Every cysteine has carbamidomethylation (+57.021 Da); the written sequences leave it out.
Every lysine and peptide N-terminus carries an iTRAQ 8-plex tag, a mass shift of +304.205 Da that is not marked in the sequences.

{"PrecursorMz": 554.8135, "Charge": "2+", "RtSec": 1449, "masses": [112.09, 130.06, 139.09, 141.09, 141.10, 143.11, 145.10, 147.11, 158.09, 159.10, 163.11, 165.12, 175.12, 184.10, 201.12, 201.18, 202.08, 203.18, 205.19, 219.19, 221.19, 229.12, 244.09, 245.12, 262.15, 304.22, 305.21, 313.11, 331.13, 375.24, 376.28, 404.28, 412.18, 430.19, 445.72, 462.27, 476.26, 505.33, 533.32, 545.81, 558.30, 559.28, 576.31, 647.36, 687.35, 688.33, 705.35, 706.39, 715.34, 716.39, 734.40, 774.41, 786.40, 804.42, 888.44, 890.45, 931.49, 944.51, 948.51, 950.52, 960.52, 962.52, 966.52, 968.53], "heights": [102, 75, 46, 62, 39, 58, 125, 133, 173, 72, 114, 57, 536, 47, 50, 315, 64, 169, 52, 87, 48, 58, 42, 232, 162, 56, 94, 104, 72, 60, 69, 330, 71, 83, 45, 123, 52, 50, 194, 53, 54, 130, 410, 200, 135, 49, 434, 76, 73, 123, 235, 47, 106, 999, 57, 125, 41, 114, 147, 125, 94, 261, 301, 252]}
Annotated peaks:
175.12,y1
705.35,y6
576.31,y5
404.28,b1
734.40,b4
245.12,y2-NH3
647.36,b3
533.32,b2
158.09,y1-NH3
262.15,y2
687.35,y6-H2O
559.28,y5-NH3
716.39,b4-H2O
462.27,y4
313.11,int. ENS-H2O
112.09,R-NH3 immonium
305.21,tag ion
331.13,int. ENS
376.28,a1
202.08,int. NS
375.24,y3
558.30,y5-H2O
545.81,parent-H2O++
201.12,int. SI
505.33,a2
688.33,y6-NH3
244.09,int. EN
Best hit: VENSISR (99%)
Modifications: only the fixed ones
Formula: C39[13C]7H81N14[15N]O16
Mass error: -6.0 ppm
Backbone bonds with an ion: 6 of 6
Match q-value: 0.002
Precursor neutral mass: 1107.612 Da

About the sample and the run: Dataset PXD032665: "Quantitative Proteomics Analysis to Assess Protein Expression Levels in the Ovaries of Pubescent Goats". Taxonomy: Capra hircus. Conditions of this sample: strain: Anhui white goat; material: ovary; itraq mix: prepubertal and pubertal ovaries. Peptides were produced with trypsin as the protease. Spectra were acquired on Q Exactive HF.